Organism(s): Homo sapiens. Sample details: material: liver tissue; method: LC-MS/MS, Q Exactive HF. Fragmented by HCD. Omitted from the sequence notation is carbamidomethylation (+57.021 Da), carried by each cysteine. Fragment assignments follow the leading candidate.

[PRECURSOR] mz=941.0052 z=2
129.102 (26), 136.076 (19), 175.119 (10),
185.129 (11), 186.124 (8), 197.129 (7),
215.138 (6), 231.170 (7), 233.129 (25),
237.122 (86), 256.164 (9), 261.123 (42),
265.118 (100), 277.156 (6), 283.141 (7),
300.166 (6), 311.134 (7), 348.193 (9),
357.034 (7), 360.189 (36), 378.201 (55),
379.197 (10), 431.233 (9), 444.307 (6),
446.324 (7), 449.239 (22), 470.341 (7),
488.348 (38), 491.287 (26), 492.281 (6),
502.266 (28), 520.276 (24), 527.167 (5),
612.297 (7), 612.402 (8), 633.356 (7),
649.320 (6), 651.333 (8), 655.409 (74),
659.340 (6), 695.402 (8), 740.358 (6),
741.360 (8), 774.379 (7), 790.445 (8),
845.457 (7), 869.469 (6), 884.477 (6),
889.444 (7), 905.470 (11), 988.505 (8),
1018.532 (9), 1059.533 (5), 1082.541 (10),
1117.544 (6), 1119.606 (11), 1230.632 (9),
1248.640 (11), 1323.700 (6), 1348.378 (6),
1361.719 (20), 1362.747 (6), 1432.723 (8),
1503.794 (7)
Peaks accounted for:
imm(Y)	136.076
int(LA)	185.129
int(GK)	186.124
int(TL-H2O)	197.129
int(TL)	215.138
y2	231.170
int(PY-CO)	233.129
a2	237.122
int(LAA)	256.164
int(PY)	261.123
b2	265.118
int(YL)	277.156
int(NGK)	300.166
int(YLA)	348.193
b3-H2O	360.189
b3	378.201
b4-H2O	431.233
b4	449.239
y4	491.287
a5	492.281
b5-H2O	502.266
b5	520.276
b6	633.356
y7	790.445
y8	905.470
y10	1119.606
y11-H2O	1230.632
y11	1248.640
y12	1361.719
y14	1503.794
Peptide call: TYLAALETLDNGKPYVI - 0.99
PTMs: none
Monoisotopic mass: 1879.9931 Da
Error: +1.4 ppm
Share of listed intensity explained: 64%
Organism: Homo sapiens
Order not fixed by the main ion series: T1-Y2, T8-L9, N11-K13, P14-Y15, V16-I17